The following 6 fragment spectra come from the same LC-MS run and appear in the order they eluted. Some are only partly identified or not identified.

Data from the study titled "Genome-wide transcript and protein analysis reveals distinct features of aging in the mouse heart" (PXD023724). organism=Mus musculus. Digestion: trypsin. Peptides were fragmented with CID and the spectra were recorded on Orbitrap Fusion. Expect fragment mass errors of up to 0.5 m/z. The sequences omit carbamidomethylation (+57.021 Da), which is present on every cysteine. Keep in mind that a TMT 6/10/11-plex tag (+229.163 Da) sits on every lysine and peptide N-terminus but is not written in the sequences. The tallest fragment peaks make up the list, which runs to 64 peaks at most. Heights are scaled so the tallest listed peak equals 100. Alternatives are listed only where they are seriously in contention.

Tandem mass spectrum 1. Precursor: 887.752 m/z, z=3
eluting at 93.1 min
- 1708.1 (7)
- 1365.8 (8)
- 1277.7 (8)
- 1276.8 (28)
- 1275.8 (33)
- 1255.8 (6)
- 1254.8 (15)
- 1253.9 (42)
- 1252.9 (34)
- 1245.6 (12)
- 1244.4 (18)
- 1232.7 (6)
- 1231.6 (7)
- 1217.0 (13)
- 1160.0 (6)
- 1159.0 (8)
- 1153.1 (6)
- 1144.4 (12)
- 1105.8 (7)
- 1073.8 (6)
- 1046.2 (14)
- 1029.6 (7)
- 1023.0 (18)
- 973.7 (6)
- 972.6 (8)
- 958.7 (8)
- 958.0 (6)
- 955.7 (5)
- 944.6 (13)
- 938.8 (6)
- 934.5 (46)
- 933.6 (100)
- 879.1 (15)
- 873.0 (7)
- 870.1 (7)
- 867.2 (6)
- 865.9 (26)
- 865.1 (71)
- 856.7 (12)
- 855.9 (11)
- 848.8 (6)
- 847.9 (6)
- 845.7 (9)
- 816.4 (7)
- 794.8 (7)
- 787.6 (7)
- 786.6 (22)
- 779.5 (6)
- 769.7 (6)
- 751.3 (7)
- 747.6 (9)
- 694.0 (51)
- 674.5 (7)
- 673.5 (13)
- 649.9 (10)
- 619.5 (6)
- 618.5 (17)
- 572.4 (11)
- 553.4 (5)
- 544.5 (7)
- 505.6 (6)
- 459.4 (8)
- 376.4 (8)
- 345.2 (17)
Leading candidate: unknown

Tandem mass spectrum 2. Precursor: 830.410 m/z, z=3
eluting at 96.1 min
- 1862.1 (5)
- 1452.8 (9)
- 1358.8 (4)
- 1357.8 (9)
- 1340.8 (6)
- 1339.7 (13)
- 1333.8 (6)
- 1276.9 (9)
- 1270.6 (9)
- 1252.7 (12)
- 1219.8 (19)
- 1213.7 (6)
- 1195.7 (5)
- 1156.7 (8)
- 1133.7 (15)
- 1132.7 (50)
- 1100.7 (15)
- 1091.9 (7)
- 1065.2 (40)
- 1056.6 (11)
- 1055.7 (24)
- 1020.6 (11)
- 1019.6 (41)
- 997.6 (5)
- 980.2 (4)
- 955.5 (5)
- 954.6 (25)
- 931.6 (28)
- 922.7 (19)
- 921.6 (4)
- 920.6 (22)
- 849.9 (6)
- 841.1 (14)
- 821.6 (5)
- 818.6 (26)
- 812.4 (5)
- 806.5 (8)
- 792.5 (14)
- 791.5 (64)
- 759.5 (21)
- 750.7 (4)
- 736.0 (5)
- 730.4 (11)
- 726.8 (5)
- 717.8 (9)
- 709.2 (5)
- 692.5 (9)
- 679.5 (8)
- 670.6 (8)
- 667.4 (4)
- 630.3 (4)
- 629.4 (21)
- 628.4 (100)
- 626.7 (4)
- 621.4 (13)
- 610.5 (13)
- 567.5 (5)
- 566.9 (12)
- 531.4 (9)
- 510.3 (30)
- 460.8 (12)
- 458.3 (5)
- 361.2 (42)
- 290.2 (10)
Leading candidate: DLYANNVLSGGTTM(+31.99)YPGIADR
Estimated confidence: 0.90
Could also be: none found
Matched intensity: 88%
Peak labels: y(2)+ 290.2, y(3)+ 361.2, b(2)+ 458.3, b(6)++ 460.8, y(5)+ 531.4, y(6)-H2O+ or b(9)++ 610.5, b(3)+ 621.4, y(6)+ 628.4, y(6)+ M+1 629.4, b(11)++ 667.4, y(13)-H2O++ 670.6, y(13)++ 679.5, b(4)+ 692.5, b(12)-H2O++ 709.2, b(12)++ 717.8, y(14)++ 736.0, b(13)-H2O++ 759.5, y(7)+ 791.5, y(7)+ M+1 792.5, b(5)+ 806.5, b(14)-H2O++ 841.1, b(14)++ 849.9, b(6)+ 920.6, b(6)+ M+1 921.6, b(15)-H2O++ 922.7, b(15)++ 931.6, y(8)+ 954.6, y(8)+ M+1 955.5, b(16)++ 980.2, b(7)+ 1019.6, b(7)+ M+1 1020.6, y(9)+ 1055.7, y(9)+ M+1 1056.6, b(18)++ 1065.2, b(19)-H2O++ 1091.9, b(19)++ 1100.7, b(8)+ 1132.7, b(8)+ M+1 1133.7, y(10)+ 1156.7, y(11)-H2O+ 1195.7, y(11)+ 1213.7, b(9)+ 1219.8, y(12)-H2O+ 1252.7, y(12)+ 1270.6, b(10)+ 1276.9, b(11)+ 1333.8, y(13)-H2O+ 1339.7, y(13)-H2O+ M+1 1340.8, y(13)+ 1357.8, y(13)+ M+1 1358.8, y(14)-H2O+ 1452.8, b(15)+ 1862.1

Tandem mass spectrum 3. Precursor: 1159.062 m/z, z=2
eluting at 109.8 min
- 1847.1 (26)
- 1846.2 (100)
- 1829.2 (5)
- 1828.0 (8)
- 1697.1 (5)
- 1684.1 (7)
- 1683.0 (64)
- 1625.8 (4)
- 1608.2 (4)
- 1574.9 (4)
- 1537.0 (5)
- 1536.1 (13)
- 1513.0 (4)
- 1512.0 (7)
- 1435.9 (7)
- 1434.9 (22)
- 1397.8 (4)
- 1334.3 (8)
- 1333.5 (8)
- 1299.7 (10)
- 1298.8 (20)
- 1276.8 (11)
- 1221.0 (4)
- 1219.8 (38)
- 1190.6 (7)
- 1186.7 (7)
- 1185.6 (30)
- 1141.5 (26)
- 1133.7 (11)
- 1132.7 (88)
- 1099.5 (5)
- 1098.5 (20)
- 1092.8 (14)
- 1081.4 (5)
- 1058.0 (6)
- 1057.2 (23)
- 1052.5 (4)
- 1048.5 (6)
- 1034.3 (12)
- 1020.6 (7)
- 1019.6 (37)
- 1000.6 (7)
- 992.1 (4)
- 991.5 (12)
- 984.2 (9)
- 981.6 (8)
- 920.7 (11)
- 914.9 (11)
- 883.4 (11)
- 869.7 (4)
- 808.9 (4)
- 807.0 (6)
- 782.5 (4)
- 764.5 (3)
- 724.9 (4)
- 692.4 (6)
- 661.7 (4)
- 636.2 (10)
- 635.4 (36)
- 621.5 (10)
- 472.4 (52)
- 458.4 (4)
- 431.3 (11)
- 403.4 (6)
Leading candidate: DLYANNVLSGGTTM(+15.99)YPGIAD
Estimated confidence: 0.99
Could also be: none found
Matched intensity: 75% | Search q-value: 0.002
Peak labels: b(2)+ 458.4, y(5)+ 472.4, b(3)+ 621.5, y(6)+ 635.4, b(4)+ 692.4, y(7)-H2O+ 764.5, y(7)+ 782.5, y(8)+ 883.4, b(6)+ 920.7, b(7)+ 1019.6, b(7)+ M+1 1020.6, y(11)+ 1098.5, y(11)+ M+1 1099.5, b(8)+ 1132.7, b(8)+ M+1 1133.7, y(12)+ 1185.6, y(12)+ M+1 1186.7, b(9)+ 1219.8, b(10)+ 1276.8, y(13)+ 1298.8, y(13)+ M+1 1299.7, y(14)+ 1397.8, b(12)+ 1434.9, b(12)+ M+1 1435.9, y(15)+ 1512.0, y(15)+ M+1 1513.0, b(13)+ 1536.1, b(13)+ M+1 1537.0, y(16)+ 1625.8, b(14)+ 1683.0, b(14)+ M+1 1684.1, y(17)+ 1697.1, b(15)-H2O+ 1828.0, b(15)-H2O+ M+1 1829.2, b(15)+ 1846.2, b(15)+ M+1 1847.1

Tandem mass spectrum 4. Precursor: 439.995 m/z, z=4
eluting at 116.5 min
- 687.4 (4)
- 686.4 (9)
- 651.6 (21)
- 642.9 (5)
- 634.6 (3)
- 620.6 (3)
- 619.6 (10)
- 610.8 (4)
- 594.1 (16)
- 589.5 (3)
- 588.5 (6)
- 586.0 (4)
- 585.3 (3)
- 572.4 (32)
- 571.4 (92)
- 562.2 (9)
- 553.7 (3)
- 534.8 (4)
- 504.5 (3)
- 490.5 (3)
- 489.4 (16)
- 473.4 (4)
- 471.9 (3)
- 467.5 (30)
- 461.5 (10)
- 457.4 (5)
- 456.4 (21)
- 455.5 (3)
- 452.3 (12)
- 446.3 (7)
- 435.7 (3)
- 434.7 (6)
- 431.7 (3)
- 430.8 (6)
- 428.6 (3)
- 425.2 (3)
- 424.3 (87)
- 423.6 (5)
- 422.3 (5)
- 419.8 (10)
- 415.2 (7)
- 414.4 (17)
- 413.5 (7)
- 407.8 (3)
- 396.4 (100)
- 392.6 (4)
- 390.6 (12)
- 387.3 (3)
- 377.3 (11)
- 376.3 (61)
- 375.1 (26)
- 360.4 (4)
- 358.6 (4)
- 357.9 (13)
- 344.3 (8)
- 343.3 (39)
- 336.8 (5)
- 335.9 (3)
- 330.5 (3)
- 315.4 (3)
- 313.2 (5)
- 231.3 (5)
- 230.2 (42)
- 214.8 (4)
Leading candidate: unidentified

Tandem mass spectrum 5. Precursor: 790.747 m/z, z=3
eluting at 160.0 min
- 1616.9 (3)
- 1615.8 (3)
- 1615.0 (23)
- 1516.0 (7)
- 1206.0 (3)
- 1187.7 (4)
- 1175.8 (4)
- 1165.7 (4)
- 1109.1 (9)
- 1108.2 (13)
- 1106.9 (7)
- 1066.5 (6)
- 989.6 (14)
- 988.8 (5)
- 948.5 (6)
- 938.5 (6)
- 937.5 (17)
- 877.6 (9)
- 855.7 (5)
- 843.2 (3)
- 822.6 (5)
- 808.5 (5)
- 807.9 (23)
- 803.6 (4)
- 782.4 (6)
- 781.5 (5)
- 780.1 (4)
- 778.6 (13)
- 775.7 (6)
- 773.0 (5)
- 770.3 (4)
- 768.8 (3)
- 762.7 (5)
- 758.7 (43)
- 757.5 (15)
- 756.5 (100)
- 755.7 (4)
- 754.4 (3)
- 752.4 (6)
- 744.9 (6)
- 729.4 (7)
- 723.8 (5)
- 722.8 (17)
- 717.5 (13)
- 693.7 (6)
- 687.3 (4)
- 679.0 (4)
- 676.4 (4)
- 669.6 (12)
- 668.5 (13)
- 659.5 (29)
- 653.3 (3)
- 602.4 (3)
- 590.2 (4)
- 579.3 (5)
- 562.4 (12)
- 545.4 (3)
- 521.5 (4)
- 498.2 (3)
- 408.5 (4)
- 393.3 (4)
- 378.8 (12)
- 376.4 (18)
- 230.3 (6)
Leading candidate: no peptide assigned

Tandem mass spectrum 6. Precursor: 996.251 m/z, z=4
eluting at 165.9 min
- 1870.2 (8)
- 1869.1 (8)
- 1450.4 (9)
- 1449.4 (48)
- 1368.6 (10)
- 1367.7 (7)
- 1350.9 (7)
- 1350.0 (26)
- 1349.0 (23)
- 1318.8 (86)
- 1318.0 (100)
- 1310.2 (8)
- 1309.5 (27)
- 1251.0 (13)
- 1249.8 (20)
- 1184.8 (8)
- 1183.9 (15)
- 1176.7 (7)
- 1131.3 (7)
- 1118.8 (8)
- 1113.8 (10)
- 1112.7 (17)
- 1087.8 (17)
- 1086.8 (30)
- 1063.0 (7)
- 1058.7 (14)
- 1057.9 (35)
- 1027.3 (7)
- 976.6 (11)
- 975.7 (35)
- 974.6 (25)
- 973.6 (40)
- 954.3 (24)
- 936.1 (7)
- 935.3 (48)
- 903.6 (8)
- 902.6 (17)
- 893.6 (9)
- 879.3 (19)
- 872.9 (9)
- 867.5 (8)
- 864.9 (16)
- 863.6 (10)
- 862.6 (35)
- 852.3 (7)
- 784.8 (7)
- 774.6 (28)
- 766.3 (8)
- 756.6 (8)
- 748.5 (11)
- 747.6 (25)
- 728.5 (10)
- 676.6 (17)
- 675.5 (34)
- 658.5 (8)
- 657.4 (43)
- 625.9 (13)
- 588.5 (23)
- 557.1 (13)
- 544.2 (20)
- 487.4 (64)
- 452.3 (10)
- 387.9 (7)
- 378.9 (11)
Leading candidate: GSITSVQAIYVPADDLTDPAPATTFAHLDATTVLSR and a calcium ion in place of two protons (+37.947 Da), position not fixed by the fragments
Estimated confidence: 0.90
Could also be: none found
Species: Mus musculus
Peak labels: b(6)++ 387.9, b(3)+ 487.4, b(9)++ 544.2, y(10)++ 557.1, b(4)+ 588.5, b(5)-H2O+ 657.4, b(5)+ 675.5, y(7)+ 747.6, y(7)+ M+1 748.5, b(6)-H2O+ 756.6, b(6)+ 774.6, y(22)+++ 784.8, y(8)+ 862.6, y(8)+ M+1 863.6, b(7)+ 902.6, b(7)+ M+1 903.6, y(18)++ 935.3, b(8)+ 973.6, b(8)+ M+1 974.6, y(9)+ 975.7, y(9)+ M+1 976.6, b(18)++ 1057.9, b(9)+ 1086.8, b(9)+ M+1 1087.8, y(10)+ 1112.7, y(10)+ M+1 1113.8, y(21)++ 1118.8, y(11)+ 1183.9, y(11)+ M+1 1184.8, b(10)+ 1249.8, b(10)+ M+1 1251.0, y(25)++ or b(24)-H2O++ 1318.0, b(11)+ 1349.0, y(18)+ 1869.1, y(18)+ M+1 1870.2